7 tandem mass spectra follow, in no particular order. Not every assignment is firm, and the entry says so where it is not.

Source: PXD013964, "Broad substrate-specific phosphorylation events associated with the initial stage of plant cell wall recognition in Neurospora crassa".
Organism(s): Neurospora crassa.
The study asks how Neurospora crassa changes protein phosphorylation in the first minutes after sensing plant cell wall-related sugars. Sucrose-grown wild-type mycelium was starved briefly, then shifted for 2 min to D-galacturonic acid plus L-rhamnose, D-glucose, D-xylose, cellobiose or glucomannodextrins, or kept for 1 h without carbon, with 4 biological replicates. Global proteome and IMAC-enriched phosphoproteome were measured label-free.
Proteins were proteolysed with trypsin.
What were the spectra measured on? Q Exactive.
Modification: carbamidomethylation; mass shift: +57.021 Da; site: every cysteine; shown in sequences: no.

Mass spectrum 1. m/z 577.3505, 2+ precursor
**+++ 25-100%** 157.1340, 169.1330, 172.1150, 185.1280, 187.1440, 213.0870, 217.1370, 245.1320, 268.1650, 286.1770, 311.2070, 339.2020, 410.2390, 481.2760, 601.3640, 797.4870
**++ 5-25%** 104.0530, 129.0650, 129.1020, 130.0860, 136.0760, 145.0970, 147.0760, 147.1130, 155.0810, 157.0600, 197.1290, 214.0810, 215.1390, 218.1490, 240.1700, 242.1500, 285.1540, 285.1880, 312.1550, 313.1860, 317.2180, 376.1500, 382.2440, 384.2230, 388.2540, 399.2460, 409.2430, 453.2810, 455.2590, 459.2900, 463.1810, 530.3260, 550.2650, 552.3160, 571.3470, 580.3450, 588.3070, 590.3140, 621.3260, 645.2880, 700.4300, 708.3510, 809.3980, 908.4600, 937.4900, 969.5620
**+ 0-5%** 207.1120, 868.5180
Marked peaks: 129.1020 y1-H2O, 130.0860 y1-NH3, 147.1130 y1, 157.1340 a2, 169.1330 int. PV-CO, 185.1280 b2, 187.1440 int. LT-CO, 197.1290 int. PV, 215.1390 int. LT, 218.1490 y2, 242.1500 int. VAA, 268.1650 b3-H2O, 285.1540 int. AAAA, 286.1770 b3, 313.1860 int. VAAA, 317.2180 y3, 339.2020 b4-H2O, 388.2540 y4, 399.2460 y9++, 410.2390 int. PVAAA, 459.2900 y5, 481.2760 int. PVAAAA, 530.3260 y6, 601.3640 y7, 700.4300 y8, 797.4870 y9, 868.5180 y10, 969.5620 y11
Best hit: ALTAPVAAAAVAK, 99%
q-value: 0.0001
From protein: Mitochondrial pyruvate carrier (NCU08794, Q7RWX0)
Residues: 113-125
Neutral mass: 1152.686 Da

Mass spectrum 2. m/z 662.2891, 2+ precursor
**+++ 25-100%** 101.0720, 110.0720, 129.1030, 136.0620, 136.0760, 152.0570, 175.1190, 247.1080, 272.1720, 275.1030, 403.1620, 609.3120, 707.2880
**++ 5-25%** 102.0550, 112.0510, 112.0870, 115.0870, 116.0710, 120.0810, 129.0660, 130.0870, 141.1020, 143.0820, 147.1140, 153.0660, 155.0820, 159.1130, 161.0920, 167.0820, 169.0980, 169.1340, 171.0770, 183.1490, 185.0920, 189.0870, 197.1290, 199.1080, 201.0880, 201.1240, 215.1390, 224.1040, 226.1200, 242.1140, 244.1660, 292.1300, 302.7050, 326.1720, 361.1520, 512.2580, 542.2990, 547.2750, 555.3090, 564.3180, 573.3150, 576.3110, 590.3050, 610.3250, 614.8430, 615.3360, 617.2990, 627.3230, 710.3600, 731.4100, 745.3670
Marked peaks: 101.0720 immonium Q, 112.0870 immonium R-NH3, 136.0760 immonium Y, 175.1190 y1, 247.1080 a2, 272.1720 y2, 275.1030 b2, 403.1620 b3, 512.2580 y5-H3PO4, 609.3120 y6-H3PO4, 617.2990 b5, 707.2880 y6, 710.3600 y7-H3PO4
Best hit: (-17.03)-QYQITPGNS(+79.97)PR, 99%
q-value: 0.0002
From protein: Uncharacterized protein (NCU08006, Q7SAN5)
Residues: 366-376
Neutral mass: 1322.564 Da

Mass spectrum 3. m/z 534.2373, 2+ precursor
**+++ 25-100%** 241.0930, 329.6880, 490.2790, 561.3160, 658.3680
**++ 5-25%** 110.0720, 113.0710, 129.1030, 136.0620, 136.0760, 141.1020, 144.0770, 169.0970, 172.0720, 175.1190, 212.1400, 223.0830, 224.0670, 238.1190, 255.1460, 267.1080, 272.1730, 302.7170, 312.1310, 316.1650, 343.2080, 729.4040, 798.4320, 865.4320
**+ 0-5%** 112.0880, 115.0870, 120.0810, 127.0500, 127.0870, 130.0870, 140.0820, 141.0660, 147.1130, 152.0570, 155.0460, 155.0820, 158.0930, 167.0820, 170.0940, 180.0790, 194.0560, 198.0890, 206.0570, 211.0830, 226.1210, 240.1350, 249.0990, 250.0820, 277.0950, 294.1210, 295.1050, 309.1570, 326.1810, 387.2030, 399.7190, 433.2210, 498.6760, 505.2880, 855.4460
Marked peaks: 112.0880 immonium R-NH3, 120.0810 immonium F, 141.1020 int. AP-CO, 144.0770 a2, 155.0460 b2-NH3, 158.0930 y1-NH3, 169.0970 int. AP, 172.0720 b2, 175.1190 y1, 240.1350 int. APA, 241.0930 b3-H3PO4, 255.1460 y2-NH3, 272.1730 y2, 312.1310 b4-H3PO4, 316.1650 int. PAF, 326.1810 y3-NH3, 329.6880 y6++, 343.2080 y3, 387.2030 int. APAF, 399.7190 y8-H3PO4++, 490.2790 y4, 561.3160 y5, 658.3680 y6, 729.4040 y7, 798.4320 y8-H3PO4, 855.4460 y9-H3PO4
Best hit: NGS(+79.97)APAFAPR, 99%
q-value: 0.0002
From protein: HTH La-type RNA-binding domain-containing protein (NCU02720, Q7SGC9)
Residues: 547-556
Neutral mass: 1066.460 Da

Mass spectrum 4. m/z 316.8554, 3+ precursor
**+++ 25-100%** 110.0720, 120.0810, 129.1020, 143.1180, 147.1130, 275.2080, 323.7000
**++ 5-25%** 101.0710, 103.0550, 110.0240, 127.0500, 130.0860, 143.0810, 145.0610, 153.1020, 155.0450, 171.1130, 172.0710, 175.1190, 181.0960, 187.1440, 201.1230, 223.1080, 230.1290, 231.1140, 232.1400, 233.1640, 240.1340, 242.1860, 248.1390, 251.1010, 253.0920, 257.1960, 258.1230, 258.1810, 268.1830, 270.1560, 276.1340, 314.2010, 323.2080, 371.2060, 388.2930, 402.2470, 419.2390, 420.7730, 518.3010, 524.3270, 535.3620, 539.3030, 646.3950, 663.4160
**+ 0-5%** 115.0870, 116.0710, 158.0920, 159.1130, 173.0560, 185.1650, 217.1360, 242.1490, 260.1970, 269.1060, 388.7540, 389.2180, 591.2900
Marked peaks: 101.0710 immonium Q, 120.0810 immonium F, 129.1020 y1-H2O, 130.0860 y1-NH3, 145.0610 a2, 147.1130 y1, 155.0450 b2-H2O, 173.0560 b2, 257.1960 y2-H2O, 258.1810 y2-NH3, 268.1830 y4++, 275.2080 y2, 323.7000 y5-NH3++, 388.2930 y3, 388.7540 y6++, 389.2180 int. IQF, 535.3620 y4, 646.3950 y5-NH3, 663.4160 y5
Best hit: DGIQFIKK, 99%
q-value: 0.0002
From protein: Probable protein transport protein Sec61 subunit gamma (9G6.310, Q9C2D4)
Residues: 18-25
Neutral mass: 947.544 Da

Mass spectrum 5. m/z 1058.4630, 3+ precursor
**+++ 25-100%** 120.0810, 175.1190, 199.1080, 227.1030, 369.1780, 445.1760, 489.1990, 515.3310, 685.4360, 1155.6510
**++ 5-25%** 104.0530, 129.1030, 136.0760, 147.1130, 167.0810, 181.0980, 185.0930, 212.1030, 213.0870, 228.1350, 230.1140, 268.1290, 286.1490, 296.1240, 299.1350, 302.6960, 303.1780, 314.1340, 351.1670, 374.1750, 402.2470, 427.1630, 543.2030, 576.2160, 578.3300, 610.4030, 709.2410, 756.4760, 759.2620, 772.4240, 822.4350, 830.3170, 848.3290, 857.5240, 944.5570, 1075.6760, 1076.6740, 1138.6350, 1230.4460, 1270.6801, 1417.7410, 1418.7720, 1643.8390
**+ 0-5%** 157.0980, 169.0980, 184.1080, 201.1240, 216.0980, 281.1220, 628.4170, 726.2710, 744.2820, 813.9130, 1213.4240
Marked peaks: 104.0530 immonium M, 120.0810 immonium F, 175.1190 y1, 184.1080 int. PN-CO, 185.0930 a2, 199.1080 int. PE-CO, 212.1030 int. PN, 213.0870 b2, 227.1030 int. PE, 228.1350 int. VQ, 230.1140 int. TAG, 286.1490 y2-NH3, 296.1240 b3-H2O, 299.1350 int. PNS, 303.1780 y2, 314.1340 b3, 374.1750 int. PEF, 402.2470 y3, 427.1630 b4-H2O, 445.1760 b4, 489.1990 int. PEFD, 515.3310 y4, 576.2160 b5, 578.3300 y11++, 628.4170 y5, 685.4360 y6, 756.4760 y7, 813.9130 y15-NH3++, 830.3170 b8-H2O, 848.3290 b8, 857.5240 y8, 944.5570 y9, 1138.6350 y11-NH3, 1155.6510 y11, 1270.6801 y12, 1417.7410 y13, 1643.8390 y15
Best hit: (-17.03)-QTTMMSNAS(+79.97)DDTAIPEFDPNSTAGILVQR, 50%; (-17.03)-QTTMMSNASDDT(+79.97)AIPEFDPNSTAGILVQR, 45%
The fragments leave the site open.
From protein: PH domain-containing protein (NCU03886, Q7RZE1)
Residues: 12-40
Neutral mass: 3172.367 Da

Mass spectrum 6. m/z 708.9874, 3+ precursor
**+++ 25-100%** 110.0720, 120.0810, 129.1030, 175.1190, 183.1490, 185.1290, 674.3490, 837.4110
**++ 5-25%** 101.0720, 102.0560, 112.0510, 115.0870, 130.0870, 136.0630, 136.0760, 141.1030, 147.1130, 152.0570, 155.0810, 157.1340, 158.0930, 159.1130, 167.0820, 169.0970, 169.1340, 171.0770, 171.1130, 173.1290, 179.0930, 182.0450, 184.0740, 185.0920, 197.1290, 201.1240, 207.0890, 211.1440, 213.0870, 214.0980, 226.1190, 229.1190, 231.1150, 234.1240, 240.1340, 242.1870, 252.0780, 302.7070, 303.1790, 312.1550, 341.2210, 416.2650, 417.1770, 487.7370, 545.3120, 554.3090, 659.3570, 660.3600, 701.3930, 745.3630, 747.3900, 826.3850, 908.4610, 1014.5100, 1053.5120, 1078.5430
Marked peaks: 101.0720 immonium Q, 102.0560 immonium E, 110.0720 immonium H, 136.0760 immonium Y, 158.0930 y1-NH3, 169.0970 b2-H3PO4, 175.1190 y1, 303.1790 y3, 416.2650 y4, 487.7370 y8++, 545.3120 y5, 674.3490 y6, 745.3630 y13-NH3++, 826.3850 b8-H3PO4, 837.4110 y7, 1053.5120 b10-H3PO4
Best hit: S(+79.97)VSHQYAAINHYEELAGR, 85%; SVS(+79.97)HQYAAINHYEELAGR, 10%
The fragments leave the site open.
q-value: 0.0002
From protein: Nup53p-like protein (NCU02025, Q1K924)
Residues: 129-146
Neutral mass: 2123.940 Da

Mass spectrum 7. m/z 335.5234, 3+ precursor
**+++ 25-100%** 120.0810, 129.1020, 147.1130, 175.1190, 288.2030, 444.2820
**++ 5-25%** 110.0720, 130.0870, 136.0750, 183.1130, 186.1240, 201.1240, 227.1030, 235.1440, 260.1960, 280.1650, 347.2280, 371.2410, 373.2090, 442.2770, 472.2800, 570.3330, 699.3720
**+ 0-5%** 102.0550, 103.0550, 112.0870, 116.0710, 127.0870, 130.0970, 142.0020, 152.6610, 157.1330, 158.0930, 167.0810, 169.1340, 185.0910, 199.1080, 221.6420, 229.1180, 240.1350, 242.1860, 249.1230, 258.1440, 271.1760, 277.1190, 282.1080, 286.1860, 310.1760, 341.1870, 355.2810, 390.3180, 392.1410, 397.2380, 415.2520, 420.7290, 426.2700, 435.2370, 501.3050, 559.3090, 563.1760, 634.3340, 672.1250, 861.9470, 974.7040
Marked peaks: 102.0550 immonium E, 112.0870 immonium R-NH3, 158.0930 y1-NH3, 175.1190 y1, 242.1860 b2, 271.1760 y2-NH3, 288.2030 y2, 371.2410 y3-CH4SO, 435.2370 y3, 442.2770 y4-CH4SO, 570.3330 y6-CH4SO, 634.3340 y6
Best hit: IKEGAAM(+15.99)IR, 90%
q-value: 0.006
From protein: Probable pyridoxal 5'-phosphate synthase subunit pdx-1 (pdx-1, Q9C1K6)
Residues: 145-153
Neutral mass: 1003.548 Da